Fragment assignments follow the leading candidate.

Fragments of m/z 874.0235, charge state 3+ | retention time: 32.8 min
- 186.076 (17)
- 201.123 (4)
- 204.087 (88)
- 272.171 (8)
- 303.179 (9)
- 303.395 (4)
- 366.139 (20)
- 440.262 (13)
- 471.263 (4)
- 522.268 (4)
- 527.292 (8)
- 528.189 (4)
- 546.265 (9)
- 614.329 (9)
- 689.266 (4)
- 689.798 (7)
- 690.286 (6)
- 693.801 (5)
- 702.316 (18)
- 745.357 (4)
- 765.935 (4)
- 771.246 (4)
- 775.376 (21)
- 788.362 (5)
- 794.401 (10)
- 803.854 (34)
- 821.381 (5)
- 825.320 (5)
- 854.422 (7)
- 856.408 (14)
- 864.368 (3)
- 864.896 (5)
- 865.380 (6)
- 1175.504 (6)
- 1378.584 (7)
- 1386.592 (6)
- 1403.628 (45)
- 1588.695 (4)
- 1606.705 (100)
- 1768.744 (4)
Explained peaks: y2+ at 272.171; y4+ at 440.262; y5+ at 527.292; y6+ at 614.329; y7+ at 788.362; y11+ at 1175.504; a2+ at 201.123; HexNAc-H2O at 186.076; HexNAc at 204.087; HexHexNAc at 366.139; Hex2HexNAc at 528.189; Y0++ at 702.316; Y1++ at 803.854; Y0+ at 1403.628; Y1+ at 1606.705
Ranking:
1) VESGEN(HexNAc2Hex5)C(pam)SSPAPR [90%]
Molecular formula: C101H166N20O58S
Precursor mass error: +4.2 ppm
Explained intensity: 70%
Cleavages seen: 6 of 12
Protein's organism: Homo sapiens
Observed mass: 2619.049 Da

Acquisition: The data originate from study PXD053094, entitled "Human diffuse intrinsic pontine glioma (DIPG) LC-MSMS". Organism(s): Homo sapiens. Conditions of this sample: material: anti-Flag immunoprecipitate from whole-cell lysate; extract: Flag affinity pull-down, SDS-PAGE gel bands. Digestion was done with trypsin. Instrument: Q Exactive HF, HCD.